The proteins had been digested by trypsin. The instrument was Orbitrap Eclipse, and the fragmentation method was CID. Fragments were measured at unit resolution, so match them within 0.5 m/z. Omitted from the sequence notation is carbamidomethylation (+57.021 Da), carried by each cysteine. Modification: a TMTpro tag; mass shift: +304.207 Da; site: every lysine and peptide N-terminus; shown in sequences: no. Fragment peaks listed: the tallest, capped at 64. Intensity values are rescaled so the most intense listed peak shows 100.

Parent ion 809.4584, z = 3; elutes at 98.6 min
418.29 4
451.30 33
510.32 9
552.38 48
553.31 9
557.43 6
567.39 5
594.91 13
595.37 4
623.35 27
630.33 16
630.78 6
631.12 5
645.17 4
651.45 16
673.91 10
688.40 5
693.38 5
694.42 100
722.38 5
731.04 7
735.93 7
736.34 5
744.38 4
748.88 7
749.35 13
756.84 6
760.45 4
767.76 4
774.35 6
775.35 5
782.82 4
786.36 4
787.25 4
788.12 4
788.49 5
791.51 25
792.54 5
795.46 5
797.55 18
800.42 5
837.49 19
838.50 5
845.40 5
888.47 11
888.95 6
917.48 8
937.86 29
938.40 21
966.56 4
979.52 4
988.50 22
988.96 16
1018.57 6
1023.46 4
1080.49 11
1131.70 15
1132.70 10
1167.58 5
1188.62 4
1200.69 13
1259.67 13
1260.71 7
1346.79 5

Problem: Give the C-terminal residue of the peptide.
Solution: Lysine, written K.

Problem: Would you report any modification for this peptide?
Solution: No, nothing to report.

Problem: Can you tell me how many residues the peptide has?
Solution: A total of 19 residues.

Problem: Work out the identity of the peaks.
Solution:
ion	m/z
y1	451.30
y2	552.38
y3	651.45
y5	837.49
y6	966.56
y7	1023.46
y8	1080.49
y9	1167.58
b1	418.29
b5	788.49
b7	1018.57
b8	1131.70
b9	1188.62
b9++	594.91
b10	1259.67
b10++	630.33
b11	1346.79
b11++	673.91
b13++	731.04
b14++	795.46
b16++	888.47
b17++	937.86
b18++	988.50
b12-H2O++	693.38
b18-H2O++	979.52
y2 iso1	553.31
y5 iso1	838.50
b8 iso1	1132.70
b10 iso1	1260.71

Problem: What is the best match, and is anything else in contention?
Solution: LASVLETLGASGGEGEVTK
Est. probability: 0.99